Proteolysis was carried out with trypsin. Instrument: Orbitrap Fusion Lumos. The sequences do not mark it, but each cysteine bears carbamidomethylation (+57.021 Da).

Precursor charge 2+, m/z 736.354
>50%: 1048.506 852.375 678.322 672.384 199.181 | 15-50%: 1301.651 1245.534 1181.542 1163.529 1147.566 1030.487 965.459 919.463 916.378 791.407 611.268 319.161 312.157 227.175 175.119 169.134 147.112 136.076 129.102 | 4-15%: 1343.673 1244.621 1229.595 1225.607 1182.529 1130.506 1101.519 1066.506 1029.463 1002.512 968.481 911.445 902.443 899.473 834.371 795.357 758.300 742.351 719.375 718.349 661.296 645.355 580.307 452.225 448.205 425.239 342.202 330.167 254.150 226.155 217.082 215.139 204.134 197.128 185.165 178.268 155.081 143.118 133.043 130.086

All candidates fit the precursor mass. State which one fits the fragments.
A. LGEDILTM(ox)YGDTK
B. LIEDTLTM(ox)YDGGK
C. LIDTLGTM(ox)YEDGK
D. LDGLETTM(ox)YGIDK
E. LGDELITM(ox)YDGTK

Choice C (LIDTLGTM(ox)YEDGK).

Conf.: 99%
What each peak is: 199.181 = a2; 852.375 = y8-CH4SO; 916.378 = y8; 129.102 = y1-H2O; 1245.534 = y11; 227.175 = b2; 611.268 = y5; 136.076 = Y immonium; 965.459 = y9-CH4SO; 147.112 = y1; 312.157 = int. IDT-H2O; 319.161 = y3; 204.134 = y2; 342.202 = b3; 1029.463 = y9; 448.205 = y4; 795.357 = y7-CH4SO; 1066.506 = y10-CH4SO; 758.300 = y6; 425.239 = b4-H2O; 1130.506 = y10; 330.167 = int. IDT; 130.086 = y1-NH3